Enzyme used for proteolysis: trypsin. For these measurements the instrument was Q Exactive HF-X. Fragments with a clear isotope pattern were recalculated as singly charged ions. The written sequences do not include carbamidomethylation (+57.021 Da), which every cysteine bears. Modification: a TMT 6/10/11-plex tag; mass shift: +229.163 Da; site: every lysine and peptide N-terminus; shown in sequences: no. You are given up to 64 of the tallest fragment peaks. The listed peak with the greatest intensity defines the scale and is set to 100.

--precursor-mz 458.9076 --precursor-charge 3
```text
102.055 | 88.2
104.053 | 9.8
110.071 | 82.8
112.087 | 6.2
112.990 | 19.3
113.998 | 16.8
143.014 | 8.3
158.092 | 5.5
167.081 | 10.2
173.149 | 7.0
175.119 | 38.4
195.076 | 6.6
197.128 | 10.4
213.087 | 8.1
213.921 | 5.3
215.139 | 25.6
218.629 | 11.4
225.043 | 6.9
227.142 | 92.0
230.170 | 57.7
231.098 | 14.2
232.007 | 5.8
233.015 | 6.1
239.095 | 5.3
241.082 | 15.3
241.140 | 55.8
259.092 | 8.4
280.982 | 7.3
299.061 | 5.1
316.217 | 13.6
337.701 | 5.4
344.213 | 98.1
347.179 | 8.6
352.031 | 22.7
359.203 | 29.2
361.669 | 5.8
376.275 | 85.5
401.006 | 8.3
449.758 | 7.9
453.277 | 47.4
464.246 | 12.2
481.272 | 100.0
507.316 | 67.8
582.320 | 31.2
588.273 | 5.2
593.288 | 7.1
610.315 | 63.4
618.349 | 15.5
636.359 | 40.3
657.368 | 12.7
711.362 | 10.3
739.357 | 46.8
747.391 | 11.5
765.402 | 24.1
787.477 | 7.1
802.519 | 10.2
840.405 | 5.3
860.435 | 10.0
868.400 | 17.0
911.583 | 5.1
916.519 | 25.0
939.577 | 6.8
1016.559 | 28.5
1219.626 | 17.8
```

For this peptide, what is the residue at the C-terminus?
The residue is lysine (K).

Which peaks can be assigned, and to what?
102.06 is immonium E, 104.05 is immonium M, 110.07 is immonium H, 230.17 is whole tag, 231.10 is internal EE-CO, 241.08 is internal EE-H2O, 241.14 is b_2^2, 259.09 is internal EE, 316.22 is a_1, 344.21 is b_1, 361.67 is b_4-NH3^2, 376.28 is y_1, 453.28 is a_2, 464.25 is b_2-NH3, 481.27 is b_2, 507.32 is y_2, 582.32 is a_3, 593.29 is b_3-NH3, 610.32 is b_3, 618.35 is y_3-H2O, 636.36 is y_3, 711.36 is a_4, 739.36 is b_4, 747.39 is y_4-H2O, 765.40 is y_4, 840.41 is a_5, 868.40 is b_5

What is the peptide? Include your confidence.
NHEEEMK (prob. 0.99)

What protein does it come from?
Keratin, type I cytoskeletal 24 (KRT24, Q2M2I5), residues 282 to 288; the same sequence is also encoded elsewhere (other genes: 5).